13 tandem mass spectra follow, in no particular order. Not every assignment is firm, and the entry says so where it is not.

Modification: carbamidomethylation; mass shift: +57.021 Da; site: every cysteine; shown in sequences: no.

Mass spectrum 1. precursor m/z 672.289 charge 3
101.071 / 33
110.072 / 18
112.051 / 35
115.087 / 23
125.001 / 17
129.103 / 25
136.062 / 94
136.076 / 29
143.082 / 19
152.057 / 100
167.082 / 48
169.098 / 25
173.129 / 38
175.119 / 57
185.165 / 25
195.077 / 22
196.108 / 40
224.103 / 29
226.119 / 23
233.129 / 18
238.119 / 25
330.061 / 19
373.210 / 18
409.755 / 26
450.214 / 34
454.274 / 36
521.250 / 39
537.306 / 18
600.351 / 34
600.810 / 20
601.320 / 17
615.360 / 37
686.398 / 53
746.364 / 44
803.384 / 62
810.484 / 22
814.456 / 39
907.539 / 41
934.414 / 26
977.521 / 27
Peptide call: SIS(ph)PAVGM(ox)GGQMGPQAGMSR (low, 50%); S(ph)ISPAVGM(ox)GGQMGPQAGMSR (very low, 30%); SIS(ph)PAVGMGGQM(ox)GPQAGMSR (very low, 10%)
The fragments leave the site open.
Observed mass: 2013.845 Da
Fragment assignments, taking the likeliest candidate: y1 (175.12) | y4 (450.21) | y5 (521.25) | y7 (746.36) | y8 (803.38) | b6-H3PO4 (537.31) | a2 (173.13) | imm(Q) (101.07)

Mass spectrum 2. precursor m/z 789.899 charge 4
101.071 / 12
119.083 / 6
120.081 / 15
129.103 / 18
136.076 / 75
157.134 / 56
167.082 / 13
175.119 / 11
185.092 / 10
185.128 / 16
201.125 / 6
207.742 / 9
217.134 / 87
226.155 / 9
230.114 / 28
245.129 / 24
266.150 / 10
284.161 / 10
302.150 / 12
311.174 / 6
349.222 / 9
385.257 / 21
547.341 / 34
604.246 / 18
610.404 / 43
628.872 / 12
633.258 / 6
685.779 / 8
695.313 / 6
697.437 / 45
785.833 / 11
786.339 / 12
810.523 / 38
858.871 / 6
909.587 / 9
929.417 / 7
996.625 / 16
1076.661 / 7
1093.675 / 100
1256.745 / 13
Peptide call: ALPFGSEDARS(ph)PTYVTQYPSVLSPKPLR (low, 50%); ALPFGS(ph)EDARSPTYVTQYPSVLSPKPLR (very low, 15%); ALPFGSEDARSPTY(ph)VTQYPSVLSPKPLR (very low, 10%); ALPFGSEDARSPT(ph)YVTQYPSVLSPKPLR (very low, 10%); anything else (very low, 15%)
The fragments leave the site open.
Observed mass: 3155.567 Da
Fragment assignments, taking the likeliest candidate: y1 (175.12) | y3 (385.26) | y5 (610.40) | y6 (697.44) | y6^2+ (349.22) | y7 (810.52) | y8 (909.59) | y9 (996.63) | y10 (1093.68) | y10^2+ (547.34) | y11 (1256.75) | y11^2+ (628.87) | b2 (185.13) | a2 (157.13) | internal-PS-H2O (167.08) | internal-PS (185.09) | internal-VT (201.13) | internal-PF-CO (217.13) | internal-PK (226.16) | internal-TQ (230.11) | internal-PF (245.13) | internal-PSV-H2O (266.15) | internal-PSV (284.16) | internal-PFG (302.15) | imm(Q) (101.07) | imm(F) (120.08) | imm(Y) (136.08)

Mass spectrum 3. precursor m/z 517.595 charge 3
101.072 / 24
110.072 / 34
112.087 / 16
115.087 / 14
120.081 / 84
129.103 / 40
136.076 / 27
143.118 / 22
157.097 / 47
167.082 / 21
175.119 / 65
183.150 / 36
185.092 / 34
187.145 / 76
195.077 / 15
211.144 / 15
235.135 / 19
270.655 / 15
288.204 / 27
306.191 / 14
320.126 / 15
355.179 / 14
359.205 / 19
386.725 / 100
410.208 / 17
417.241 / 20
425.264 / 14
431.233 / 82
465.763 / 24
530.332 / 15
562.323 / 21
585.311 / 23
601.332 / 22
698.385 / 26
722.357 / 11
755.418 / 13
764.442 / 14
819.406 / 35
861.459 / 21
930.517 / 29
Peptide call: GAPSPLPS(ph)PHLLER (very high, 98%)
Share of listed intensity explained: 24% | Observed mass: 1549.763 Da | Order not shown by the fragments: G1-P5, L6-S8, P9-H10, L12-E13
Fragment assignments: y1 (175.12) | y3 (417.24) | y4 (530.33) | y6 (764.44) | b5 (410.21) | y8-H3PO4 (930.52) | y8-H3PO4^2+ (465.76) | y13-H3PO4^2+ (698.39) | a2 (101.07) | imm(H) (110.07) | imm(R-NH3) (112.09)

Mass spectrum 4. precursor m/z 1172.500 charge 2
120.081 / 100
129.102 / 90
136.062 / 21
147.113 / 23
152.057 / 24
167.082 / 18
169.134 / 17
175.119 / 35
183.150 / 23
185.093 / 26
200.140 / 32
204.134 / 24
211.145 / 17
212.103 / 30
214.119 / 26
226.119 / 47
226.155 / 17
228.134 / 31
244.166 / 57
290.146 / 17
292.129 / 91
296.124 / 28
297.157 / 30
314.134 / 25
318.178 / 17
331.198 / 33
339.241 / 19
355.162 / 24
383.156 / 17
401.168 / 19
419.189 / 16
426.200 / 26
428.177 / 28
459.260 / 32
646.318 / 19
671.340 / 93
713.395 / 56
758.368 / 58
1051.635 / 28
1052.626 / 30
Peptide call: SGFAPSESAQDASS(ph)ALSPDQSPK (low, 50%); SGFAPSESAQDAS(ph)SALSPDQSPK (very low, 30%); anything else (very low, 20%)
The fragments leave the site open.
Observed mass: 2342.985 Da
Fragment assignments, taking the likeliest candidate: y1 (147.11) | y2 (244.17) | y3 (331.20) | y4 (459.26) | y6 (671.34) | y7 (758.37) | b3 (292.13) | y1-H2O (129.10) | y2-H2O (226.16) | internal-PSE-H2O (296.12) | internal-PSE (314.13) | internal-PSES (401.17) | internal-SPDQ (428.18) | imm(F) (120.08)

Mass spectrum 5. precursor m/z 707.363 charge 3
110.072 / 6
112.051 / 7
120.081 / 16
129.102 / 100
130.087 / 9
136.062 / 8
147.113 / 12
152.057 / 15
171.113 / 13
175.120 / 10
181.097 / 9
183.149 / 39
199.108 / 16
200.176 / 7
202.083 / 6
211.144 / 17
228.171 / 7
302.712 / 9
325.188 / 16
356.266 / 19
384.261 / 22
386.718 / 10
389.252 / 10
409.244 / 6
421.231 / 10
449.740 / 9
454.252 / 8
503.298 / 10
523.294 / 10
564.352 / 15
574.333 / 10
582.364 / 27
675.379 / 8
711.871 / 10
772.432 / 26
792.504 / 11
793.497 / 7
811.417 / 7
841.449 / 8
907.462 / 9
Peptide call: KVGVPTPINSSTS(ph)PTANGGKK (high, 95%)
Share of listed intensity explained: 63% | Observed mass: 2119.067 Da | Order not shown by the fragments: K1-V2, G3-V4, P5-T6, P7-I8, N9-S13, G18-K20
Fragment assignments: y1 (147.11) | y4 (389.25) | y5 (503.30) | y6 (574.33) | y7 (675.38) | y8 (772.43) | y8^2+ (386.72) | b2 (228.17) | b4 (384.26) | b6 (582.36) | b8 (792.50) | y1-H2O (129.10) | y1-NH3 (130.09) | y9-H3PO4 (841.45) | y9-H3PO4^2+ (421.23) | b2-NH3 (211.14) | b6-H2O (564.35) | a2 (200.18) | a4 (356.27) | internal-PIN (325.19) | internal-PTPI (409.24)

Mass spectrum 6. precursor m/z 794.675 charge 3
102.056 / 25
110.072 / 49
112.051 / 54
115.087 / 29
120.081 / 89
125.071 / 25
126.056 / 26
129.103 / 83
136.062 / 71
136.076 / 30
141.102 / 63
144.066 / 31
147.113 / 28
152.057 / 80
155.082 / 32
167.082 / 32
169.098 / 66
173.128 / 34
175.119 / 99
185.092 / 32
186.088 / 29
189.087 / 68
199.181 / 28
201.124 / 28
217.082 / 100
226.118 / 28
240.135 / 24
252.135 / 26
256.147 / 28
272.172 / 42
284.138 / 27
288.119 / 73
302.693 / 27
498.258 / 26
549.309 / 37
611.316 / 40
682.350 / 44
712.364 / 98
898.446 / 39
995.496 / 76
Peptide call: SEAVT(ph)PTT(ph)PASANPWTSFTTR (very low, 30%); SEAVT(ph)PTTPAS(ph)ANPWTSFTTR (very low, 20%); SEAVTPTT(ph)PAS(ph)ANPWTSFTTR (very low, 15%); SEAVT(ph)PT(ph)TPASANPWTSFTTR (very low, 10%); anything else (very low, 25%)
The fragments leave the site open.
Observed mass: 2381.003 Da
Fragment assignments, taking the likeliest candidate: y1 (175.12) | y5 (611.32) | y6 (712.36) | y7 (898.45) | y8 (995.50) | b2 (217.08) | b3 (288.12) | a2 (189.09) | imm(E) (102.06) | imm(F) (120.08)

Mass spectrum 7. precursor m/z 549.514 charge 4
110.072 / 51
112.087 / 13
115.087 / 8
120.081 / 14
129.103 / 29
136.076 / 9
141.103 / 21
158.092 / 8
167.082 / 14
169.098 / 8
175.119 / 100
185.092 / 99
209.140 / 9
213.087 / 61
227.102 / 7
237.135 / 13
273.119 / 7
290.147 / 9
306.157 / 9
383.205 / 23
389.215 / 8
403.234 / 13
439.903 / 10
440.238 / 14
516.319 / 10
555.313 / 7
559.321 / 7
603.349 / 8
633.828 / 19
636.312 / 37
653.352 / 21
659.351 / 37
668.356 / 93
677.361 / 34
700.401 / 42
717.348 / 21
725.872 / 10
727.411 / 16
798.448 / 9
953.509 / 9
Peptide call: HVS(ph)PAGTGNGSSHKAPAAVVDR (moderate, 75%); HVSPAGTGNGS(ph)SHKAPAAVVDR (very low, 5%); anything else (very low, 20%)
The fragments leave the site open.
Observed mass: 2194.027 Da
Fragment assignments, taking the likeliest candidate: y1 (175.12) | y2 (290.15) | y3 (389.22) | y5 (559.32) | y7 (727.41) | y8 (798.45) | b2 (237.14) | y1-NH3 (158.09) | y2-NH3 (273.12) | b3-H3PO4 (306.16) | a2 (209.14) | imm(H) (110.07) | imm(R-NH3) (112.09)

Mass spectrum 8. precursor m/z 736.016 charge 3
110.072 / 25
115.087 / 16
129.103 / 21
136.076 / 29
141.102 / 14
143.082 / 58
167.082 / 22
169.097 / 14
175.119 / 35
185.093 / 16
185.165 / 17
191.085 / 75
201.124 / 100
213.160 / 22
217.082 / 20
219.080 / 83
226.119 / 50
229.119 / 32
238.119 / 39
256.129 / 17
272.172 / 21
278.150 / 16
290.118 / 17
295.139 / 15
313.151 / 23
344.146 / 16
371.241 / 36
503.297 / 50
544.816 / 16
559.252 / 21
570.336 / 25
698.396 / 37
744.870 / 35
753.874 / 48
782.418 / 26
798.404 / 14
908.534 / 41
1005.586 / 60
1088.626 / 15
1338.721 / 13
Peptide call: SMAPSAPQSYT(ph)PPIQAQPVR (very high, 98%)
Share of listed intensity explained: 61% | Observed mass: 2205.026 Da | Order not shown by the fragments: S1-M2, P4-T11, P13-I14, A16-Q17, P18-V19
Fragment assignments: y1 (175.12) | y3 (371.24) | y5 (570.34) | y6 (698.40) | y8 (908.53) | y9 (1005.59) | y9^2+ (503.30) | b2 (219.08) | b3 (290.12) | y10-H3PO4 (1088.63) | y10-H3PO4^2+ (544.82) | y12-H3PO4 (1338.72) | y14-H3PO4^2+ (782.42) | a2 (191.09) | internal-AP-CO (141.10) | internal-PS-H2O (167.08) | internal-AP (169.10) | internal-PS (185.09) | internal-PQ (226.12) | internal-APS-H2O (238.12) | internal-APS (256.13) | internal-PQS-H2O (295.14) | internal-PQS (313.15) | imm(Y) (136.08)

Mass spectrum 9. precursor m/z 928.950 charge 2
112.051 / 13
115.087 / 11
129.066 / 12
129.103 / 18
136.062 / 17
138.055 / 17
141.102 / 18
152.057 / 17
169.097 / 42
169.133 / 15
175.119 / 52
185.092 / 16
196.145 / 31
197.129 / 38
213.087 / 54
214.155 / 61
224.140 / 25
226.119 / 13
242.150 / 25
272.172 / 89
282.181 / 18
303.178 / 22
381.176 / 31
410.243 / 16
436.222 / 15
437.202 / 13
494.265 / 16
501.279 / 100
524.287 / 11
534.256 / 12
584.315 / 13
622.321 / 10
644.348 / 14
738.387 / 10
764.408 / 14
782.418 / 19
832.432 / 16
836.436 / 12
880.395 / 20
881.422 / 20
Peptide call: QLPDPALQNPTT(ph)PTQR (high, 85%); anything else (very low, 15%)
Share of listed intensity explained: 48% | Observed mass: 1855.885 Da | Order not shown by the fragments: Q1-L2, P3-A6, L7-N9, P10-T12, P13-T14
Fragment assignments: y1 (175.12) | y2 (303.18) | y4 (501.28) | y7 (880.40) | b2 (242.15) | b6 (622.32) | y5-H3PO4 (584.32) | y7-H3PO4 (782.42) | b2-H2O (224.14) | b4-H2O (436.22) | b4-NH3 (437.20) | b5-NH3 (534.26) | a2 (214.16) | internal-PAL (282.18) | internal-PDPA (381.18) | internal-PALQ (410.24) | internal-PDPAL (494.27) | internal-PALQN (524.29)

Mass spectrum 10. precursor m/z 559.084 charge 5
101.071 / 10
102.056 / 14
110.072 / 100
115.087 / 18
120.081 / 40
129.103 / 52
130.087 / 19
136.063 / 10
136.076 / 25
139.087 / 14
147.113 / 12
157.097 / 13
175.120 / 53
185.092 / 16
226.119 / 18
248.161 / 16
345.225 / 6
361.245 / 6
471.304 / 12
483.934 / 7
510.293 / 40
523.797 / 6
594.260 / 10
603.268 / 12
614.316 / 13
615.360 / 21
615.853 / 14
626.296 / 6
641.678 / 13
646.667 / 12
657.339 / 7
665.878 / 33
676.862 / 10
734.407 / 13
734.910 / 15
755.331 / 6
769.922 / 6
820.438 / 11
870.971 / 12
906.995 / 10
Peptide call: TT(ph)SRTQPQATTAHTTLPRPSTSSKR (low, 50%); TTS(ph)RTQPQATTAHTTLPRPSTSSKR (very low, 15%); T(ph)TSRTQPQATTAHTTLPRPSTSSKR (very low, 15%); TTSRT(ph)QPQATTAHTTLPRPSTSSKR (very low, 10%)
The fragments leave the site open.
Observed mass: 2790.384 Da
Fragment assignments, taking the likeliest candidate: y1 (175.12) | y11^2+ (615.36) | y12^2+ (665.88) | y13^2+ (734.41) | y14^2+ (769.92) | y15^2+ (820.44) | y16^2+ (870.97) | b2-H3PO4 (185.09) | b6-H3PO4 (657.34) | imm(Q) (101.07) | imm(H) (110.07) | y13^2+ 13C (734.91)

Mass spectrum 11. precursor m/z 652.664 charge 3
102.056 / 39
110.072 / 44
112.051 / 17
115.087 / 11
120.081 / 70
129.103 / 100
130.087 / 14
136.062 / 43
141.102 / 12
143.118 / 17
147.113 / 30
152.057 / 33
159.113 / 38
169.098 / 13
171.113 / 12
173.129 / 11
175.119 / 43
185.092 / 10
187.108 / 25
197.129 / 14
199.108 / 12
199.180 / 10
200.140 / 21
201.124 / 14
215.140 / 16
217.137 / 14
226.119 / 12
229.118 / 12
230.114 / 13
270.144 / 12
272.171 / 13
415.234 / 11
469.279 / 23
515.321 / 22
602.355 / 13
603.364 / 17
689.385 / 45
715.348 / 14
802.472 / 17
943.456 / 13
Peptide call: AKSLS(ph)DMVELISSPTAVK (low, 55%); AKS(ph)LSDMVELISSPTAVK (low, 45%)
The fragments leave the site open.
Observed mass: 1954.970 Da
Fragment assignments, taking the likeliest candidate: y1 (147.11) | y3^2+ (159.11) | y5 (515.32) | y6 (602.36) | y7 (689.39) | y8 (802.47) | b2 (200.14) | y1-H2O (129.10) | y1-NH3 (130.09) | y4-NH3^2+ (201.12) | b3-NH3 (270.14) | b5-H3PO4 (469.28) | b7-H3PO4 (715.35) | b9-H3PO4 (943.46) | imm(E) (102.06)

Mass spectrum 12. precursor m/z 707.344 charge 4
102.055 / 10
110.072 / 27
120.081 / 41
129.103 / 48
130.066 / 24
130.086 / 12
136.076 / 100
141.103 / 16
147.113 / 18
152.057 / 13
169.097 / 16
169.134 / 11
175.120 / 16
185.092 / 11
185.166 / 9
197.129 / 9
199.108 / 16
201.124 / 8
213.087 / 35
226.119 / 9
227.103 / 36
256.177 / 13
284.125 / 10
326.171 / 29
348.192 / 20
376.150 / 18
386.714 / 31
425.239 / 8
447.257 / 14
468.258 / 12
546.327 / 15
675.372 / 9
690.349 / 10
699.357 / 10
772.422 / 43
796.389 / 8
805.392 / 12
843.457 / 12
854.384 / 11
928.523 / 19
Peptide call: RVPDKT(ph)WTLCGTPDYLAPEVVSNK (very low, 30%); RVPDKTWTLCGT(ph)PDYLAPEVVSNK (very low, 30%); RVPDKTWT(ph)LCGTPDYLAPEVVSNK (very low, 30%)
The fragments leave the site open.
Observed mass: 2825.347 Da
Fragment assignments, taking the likeliest candidate: y1 (147.11) | y3 (348.19) | y4 (447.26) | y5 (546.33) | y6 (675.37) | y7 (772.42) | y7^2+ (386.71) | y8 (843.46) | b2 (256.18) | b4 (468.26) | b14^2+ (854.38) | y1-H2O (129.10) | y1-NH3 (130.09) | b2-NH3^2+ (120.08) | b4-NH3^2+ (226.12) | b12-H3PO4^2+ (699.36) | b14-H3PO4^2+ (805.39) | internal-AP-CO (141.10) | internal-AP (169.10) | internal-VP-CO (169.13) | internal-PD-CO (185.09) | internal-VP (197.13) | internal-TP (199.11) | internal-PD (213.09) | internal-PE (227.10) | internal-PEV (326.17) | internal-PDY (376.15) | internal-PEVV (425.24) | imm(E) (102.06) | imm(Y) (136.08)

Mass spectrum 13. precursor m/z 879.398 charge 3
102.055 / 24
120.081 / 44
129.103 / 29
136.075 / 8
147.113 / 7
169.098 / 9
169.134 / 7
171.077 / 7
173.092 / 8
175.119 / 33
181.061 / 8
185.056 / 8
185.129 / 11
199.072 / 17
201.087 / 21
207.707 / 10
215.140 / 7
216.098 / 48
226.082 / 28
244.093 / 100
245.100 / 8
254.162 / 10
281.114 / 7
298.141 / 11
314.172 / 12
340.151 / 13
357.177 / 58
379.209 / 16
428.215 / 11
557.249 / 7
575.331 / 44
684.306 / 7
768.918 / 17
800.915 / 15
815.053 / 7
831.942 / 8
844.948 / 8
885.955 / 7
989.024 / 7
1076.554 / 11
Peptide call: NELAELTS(ph)PTLTRPGSM(ox)S(ph)PVGFR (low, 60%); NELAELTS(ph)PTLTRPGS(ph)M(ox)SPVGFR (very low, 10%); NELAELT(ph)SPTLTRPGSM(ox)S(ph)PVGFR (very low, 5%); anything else (very low, 25%)
The fragments leave the site open.
Observed mass: 2635.172 Da
Fragment assignments, taking the likeliest candidate: y1 (175.12) | y3 (379.21) | y5 (575.33) | b2 (244.09) | b3 (357.18) | b4 (428.22) | y15-H3PO4^2+ (800.92) | b2-H2O (226.08) | b3-NH3 (340.15) | a2 (216.10) | internal-AE-CO (173.09) | internal-LA (185.13) | internal-AE (201.09) | internal-LT (215.14) | internal-RP (254.16) | internal-ELA (314.17) | imm(E) (102.06) | imm(F) (120.08)

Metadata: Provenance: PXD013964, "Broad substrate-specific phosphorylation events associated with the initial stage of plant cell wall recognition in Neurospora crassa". Organism(s): Neurospora crassa. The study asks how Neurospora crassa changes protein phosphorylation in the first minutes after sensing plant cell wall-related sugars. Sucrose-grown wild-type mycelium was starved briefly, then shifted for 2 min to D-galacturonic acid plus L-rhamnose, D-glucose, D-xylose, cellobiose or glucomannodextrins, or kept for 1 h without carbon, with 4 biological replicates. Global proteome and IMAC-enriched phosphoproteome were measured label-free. The digest was prepared with trypsin. The data come from Q Exactive.